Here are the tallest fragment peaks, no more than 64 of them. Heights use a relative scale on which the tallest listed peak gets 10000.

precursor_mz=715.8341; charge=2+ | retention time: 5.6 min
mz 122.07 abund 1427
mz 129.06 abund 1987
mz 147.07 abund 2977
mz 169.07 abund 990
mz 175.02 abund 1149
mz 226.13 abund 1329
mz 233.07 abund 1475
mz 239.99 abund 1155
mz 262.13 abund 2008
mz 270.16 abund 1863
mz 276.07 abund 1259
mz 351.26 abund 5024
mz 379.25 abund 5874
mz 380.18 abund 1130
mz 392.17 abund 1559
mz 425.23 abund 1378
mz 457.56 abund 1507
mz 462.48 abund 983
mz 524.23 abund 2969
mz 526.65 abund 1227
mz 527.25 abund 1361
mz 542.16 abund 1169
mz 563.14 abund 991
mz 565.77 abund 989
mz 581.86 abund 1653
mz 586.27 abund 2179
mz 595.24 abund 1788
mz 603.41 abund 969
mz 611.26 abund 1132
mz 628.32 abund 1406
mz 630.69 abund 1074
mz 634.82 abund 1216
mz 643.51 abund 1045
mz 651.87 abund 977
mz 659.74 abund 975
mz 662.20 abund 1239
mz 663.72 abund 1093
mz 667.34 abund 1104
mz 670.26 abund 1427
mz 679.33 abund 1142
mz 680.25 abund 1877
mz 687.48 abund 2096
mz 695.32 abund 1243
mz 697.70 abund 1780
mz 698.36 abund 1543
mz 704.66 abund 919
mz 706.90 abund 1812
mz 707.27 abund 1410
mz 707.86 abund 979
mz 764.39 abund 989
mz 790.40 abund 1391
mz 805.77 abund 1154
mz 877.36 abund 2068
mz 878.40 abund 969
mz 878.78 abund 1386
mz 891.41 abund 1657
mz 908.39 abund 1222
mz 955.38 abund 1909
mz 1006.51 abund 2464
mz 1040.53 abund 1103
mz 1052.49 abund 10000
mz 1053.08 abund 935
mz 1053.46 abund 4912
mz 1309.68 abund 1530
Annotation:
147.07  y1
262.13  y2
425.23  y3
955.38  y8
1052.49  y9
595.24  y10²⁺
379.25  b4
891.41  b9
1006.51  b10
129.06  y1-H2O
351.26  a4
706.90  parent-H2O²⁺
380.18  b4 isotope
Peptide matches:
- LGAHPGTEQDYDK [0.99]
Modified residues: none; Monoisotopic mass: 1429.6474 Da; Share of listed intensity explained: 36%; Bonds covered: 7 of 12; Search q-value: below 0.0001; Protein: Thiamine biosynthesis ATP pyrophosphatase-like protein (Nmar_0048, A9A539); Residues: 151-163; Taxon: Nitrosopumilus maritimus; Neutral mass: 1429.654 Da; Order taken from the database: L1-A3, G6-Q9

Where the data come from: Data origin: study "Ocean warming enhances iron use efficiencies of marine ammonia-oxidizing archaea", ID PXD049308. Sample: Nitrosopumilus maritimus SCM1. Experimental condition: strain: SCM1; material: whole cells; medium: trace metal clean medium with 1 mM ammonia. The proteins had been digested by trypsin. What were the spectra measured on? Orbitrap Fusion. Expect fragment mass errors of up to 0.5 m/z.